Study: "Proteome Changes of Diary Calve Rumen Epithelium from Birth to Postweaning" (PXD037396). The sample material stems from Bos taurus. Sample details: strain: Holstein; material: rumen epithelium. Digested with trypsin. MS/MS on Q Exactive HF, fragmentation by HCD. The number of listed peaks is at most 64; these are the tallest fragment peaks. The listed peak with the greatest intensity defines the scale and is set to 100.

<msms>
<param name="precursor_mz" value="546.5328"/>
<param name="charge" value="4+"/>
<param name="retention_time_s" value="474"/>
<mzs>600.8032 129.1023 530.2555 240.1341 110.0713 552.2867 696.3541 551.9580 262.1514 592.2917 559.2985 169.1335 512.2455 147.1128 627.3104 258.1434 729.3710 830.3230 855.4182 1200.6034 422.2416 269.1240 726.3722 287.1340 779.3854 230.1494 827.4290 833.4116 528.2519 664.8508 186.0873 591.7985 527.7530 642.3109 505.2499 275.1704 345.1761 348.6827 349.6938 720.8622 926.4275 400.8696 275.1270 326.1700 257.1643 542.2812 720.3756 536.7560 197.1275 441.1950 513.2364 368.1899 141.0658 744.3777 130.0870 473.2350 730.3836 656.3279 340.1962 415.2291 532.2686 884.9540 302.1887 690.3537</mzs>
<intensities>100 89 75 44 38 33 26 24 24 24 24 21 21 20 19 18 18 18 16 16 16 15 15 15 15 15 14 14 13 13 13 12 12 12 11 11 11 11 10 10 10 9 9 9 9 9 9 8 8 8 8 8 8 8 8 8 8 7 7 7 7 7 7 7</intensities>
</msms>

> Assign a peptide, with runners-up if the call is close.
GGATKDPVEKPGNVHHHFQK - 99%

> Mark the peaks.
147.1128 y1, 275.1704 y2, 422.2416 y3, 559.2985 y4, 696.3541 y5, 348.6827 y5^2, 833.4116 y6, 552.2867 y9^2, 1200.6034 y10, 600.8032 y10^2, 400.8696 y10^3, 664.8508 y11^2, 729.3710 y12^2, 827.4290 y14^2, 551.9580 y14^3, 884.9540 y15^2, 690.3537 y18^3, 186.0873 b3, 287.1340 b4, 415.2291 b5, 530.2555 b6, 627.3104 b7, 726.3722 b8, 855.4182 b9, 744.3777 b15^2, 542.2812 b16^3, 129.1023 y1-H2O, 130.0870 y1-NH3, 258.1434 y2-NH3, 592.2917 y10-NH3^2, 656.3279 y11-NH3^2, 720.3756 y12-H2O^2, 720.8622 y12-NH3^2, 269.1240 b4-H2O, 512.2455 b6-H2O, 513.2364 b6-NH3, 532.2686 b11-NH3^2, 169.1335 int PV-CO, 197.1275 int PV, 230.1494 int TK, 275.1270 int HH, 326.1700 int PVE, 345.1761 int TKD, 368.1899 int PGNV, 441.1950 int DPVE, 505.2499 int PGNVH, 642.3109 int PGNVHH, 110.0713 imm H

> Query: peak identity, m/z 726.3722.
m/z 726.3722 is b8: the first 8 residues (GGATKDPV), charge 1+.

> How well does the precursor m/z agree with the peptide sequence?
Using the theoretical m/z of 546.5331, one obtains an error of -0.5 ppm.

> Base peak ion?
m/z 600.8032 is labelled y10^2, which refers to the last 10 residues (PGNVHHHFQK), charge 2+.

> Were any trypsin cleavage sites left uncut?
Count: 1. Location: after K5.